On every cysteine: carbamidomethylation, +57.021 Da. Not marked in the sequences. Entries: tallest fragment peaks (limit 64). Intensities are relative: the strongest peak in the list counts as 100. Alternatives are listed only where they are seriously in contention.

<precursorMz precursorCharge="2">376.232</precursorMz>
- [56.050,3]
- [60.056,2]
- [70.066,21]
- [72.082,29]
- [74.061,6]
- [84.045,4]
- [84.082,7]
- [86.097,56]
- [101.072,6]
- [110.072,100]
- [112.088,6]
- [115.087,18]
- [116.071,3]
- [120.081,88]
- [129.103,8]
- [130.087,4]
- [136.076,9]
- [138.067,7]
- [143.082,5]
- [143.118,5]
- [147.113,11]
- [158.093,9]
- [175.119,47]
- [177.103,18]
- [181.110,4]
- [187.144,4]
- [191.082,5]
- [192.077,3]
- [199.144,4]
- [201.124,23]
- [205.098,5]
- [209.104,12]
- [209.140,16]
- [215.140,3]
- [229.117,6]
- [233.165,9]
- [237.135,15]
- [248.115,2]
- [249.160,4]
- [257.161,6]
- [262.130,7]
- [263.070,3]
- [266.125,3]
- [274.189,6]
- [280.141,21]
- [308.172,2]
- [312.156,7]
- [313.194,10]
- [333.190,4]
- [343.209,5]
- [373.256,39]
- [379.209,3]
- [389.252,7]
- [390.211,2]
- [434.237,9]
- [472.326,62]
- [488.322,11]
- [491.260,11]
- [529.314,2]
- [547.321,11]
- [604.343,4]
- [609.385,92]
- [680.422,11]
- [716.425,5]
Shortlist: {"AAHVVVR": 0.99}
Modified residues: none
Monoisotopic mass: 750.4501 Da
Intensity explained: 55%
Source protein: Mycothiol-dependent maleylpyruvate isomerase metal-binding domain-containing protein (SRIMR7_30865, A0ABY3Z9X1)
Location: 36-42
Organism: Streptomyces rimosus
Observed mass: 750.449 Da
Peptide ends: one end was not made by the enzyme
Order not fixed by the main ion series: none
Annotated peaks:
V immonium 72.08
H immonium 110.07
R-NH3 immonium 112.09
a2 115.09
b2 143.08
y1-NH3 158.09
y1 175.12
int AH-CO 181.11
int VV 199.14
int AH 209.10
int HV-CO 209.14
int HV 237.14
y2-NH3 257.16
b3-H2O 262.13
y2 274.19
b3 280.14
int AHV 308.17
y3 373.26
b4 379.21
y4 472.33
y5 609.39
y6 680.42

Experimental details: The sample was obtained from Streptomyces rimosus subsp. rimosus. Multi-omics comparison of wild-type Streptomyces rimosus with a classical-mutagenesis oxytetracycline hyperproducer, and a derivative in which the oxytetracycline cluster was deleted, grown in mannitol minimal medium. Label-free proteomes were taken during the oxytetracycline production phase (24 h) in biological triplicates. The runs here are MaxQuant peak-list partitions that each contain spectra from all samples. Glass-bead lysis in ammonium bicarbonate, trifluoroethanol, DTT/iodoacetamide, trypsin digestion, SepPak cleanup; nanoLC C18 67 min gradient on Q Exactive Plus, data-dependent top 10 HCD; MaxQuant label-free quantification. Sample details: material: cells. Protease for the digest: trypsin. Where isotope peaks gave a fragment's charge, it was converted to its singly charged m/z.